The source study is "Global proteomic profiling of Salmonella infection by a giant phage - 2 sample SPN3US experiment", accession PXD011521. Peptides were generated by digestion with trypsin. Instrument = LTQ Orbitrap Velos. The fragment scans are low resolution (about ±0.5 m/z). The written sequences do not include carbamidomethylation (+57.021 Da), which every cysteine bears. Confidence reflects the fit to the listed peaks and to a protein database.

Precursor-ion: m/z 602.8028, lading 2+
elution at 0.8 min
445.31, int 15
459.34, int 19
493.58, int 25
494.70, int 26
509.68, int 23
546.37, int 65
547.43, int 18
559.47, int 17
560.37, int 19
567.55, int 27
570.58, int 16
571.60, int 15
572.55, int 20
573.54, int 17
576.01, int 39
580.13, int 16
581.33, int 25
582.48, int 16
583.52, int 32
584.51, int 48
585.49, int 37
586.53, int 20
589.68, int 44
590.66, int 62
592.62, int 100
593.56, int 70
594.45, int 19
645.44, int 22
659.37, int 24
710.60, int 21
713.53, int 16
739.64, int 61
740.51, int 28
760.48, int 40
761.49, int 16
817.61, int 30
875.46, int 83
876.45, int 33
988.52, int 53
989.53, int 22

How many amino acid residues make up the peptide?
11 residues.

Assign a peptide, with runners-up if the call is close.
{"TDIDDVSQLAK": 0.99}

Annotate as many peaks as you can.
459.34 y4, 546.37 y5 +S, 645.44 y6 +V, 760.48 y7 +D, 875.46 y8 +D, 988.52 y9 +I, 445.31 b4, 560.37 b5 +D, 659.37 b6 +V, 547.43 y5 M+1, 761.49 y7 M+1, 876.45 y8 M+1, 989.53 y9 M+1

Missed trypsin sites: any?
Count: 0.

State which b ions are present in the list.
b4, b5 and b6.

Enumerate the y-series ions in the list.
y4, y5, y6, y7, y8 and y9.

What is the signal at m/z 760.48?
Peak at m/z 760.48, assigned y7: the last 7 residues (DVSQLAK), charge 1+.